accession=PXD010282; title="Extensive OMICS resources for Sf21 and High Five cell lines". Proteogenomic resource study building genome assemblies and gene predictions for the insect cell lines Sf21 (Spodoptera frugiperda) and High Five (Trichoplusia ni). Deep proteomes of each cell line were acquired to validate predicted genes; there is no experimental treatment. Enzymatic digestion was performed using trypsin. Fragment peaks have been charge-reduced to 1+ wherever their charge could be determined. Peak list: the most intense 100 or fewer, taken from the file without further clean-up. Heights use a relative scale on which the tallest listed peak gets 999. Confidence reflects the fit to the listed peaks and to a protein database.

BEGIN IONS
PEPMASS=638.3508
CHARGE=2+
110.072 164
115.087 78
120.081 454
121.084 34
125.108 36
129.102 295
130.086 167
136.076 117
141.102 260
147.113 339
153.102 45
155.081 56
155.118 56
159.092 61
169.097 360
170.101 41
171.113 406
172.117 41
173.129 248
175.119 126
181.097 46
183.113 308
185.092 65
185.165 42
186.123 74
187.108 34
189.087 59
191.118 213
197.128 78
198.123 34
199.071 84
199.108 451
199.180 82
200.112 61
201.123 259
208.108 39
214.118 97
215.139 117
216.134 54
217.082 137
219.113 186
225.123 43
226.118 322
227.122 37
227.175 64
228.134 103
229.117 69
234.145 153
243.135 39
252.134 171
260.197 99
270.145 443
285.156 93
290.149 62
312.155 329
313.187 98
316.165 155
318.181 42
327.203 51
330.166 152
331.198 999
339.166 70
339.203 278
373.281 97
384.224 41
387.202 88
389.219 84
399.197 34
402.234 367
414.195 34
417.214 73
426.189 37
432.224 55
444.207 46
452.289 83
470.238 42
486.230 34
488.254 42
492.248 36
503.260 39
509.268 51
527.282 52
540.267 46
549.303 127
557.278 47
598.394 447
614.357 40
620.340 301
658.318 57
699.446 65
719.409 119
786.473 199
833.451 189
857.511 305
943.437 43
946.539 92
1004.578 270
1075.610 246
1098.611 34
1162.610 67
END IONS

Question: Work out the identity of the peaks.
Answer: y1 +K (147.113); y2 +S (234.145); y3 +P (331.198); y4 +A (402.234); y5 +F (549.303); y6 +A (620.340); y7 +V (719.409); y8 +N (833.451); y9 +L (946.539); y11 +SE (1162.610); b2 +LS (201.123); b3 +E (330.166); y1-18 (129.102); y1-17 (130.086); y2-18 (216.134); y3-18 (313.187); y4-18 (384.224); b2-18 (183.113); b3-18 (312.155); b5-17 (540.267); a2 (173.129); int(NVA) (285.156); int(AFA) (290.149); int(FAP) (316.165); int(VAF) (318.181); int(LNV) (327.203); int(AFAP) (387.202); int(VAFA) (389.219); int(NVAF) (432.224); int(SELN) (444.207); imm(F) (120.081); imm(F)+i (121.084)

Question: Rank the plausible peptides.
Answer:
1) LSELNVAFAPSK, confident, 99%

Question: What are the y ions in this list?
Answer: y1, y2, y3, y4, y5, y6, y7, y8, y9 and y11.

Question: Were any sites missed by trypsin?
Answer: No site was missed.

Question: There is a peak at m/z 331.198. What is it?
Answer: The ion observed at m/z 331.198 is y3. It represents the last 3 residues (PSK), charge 1+.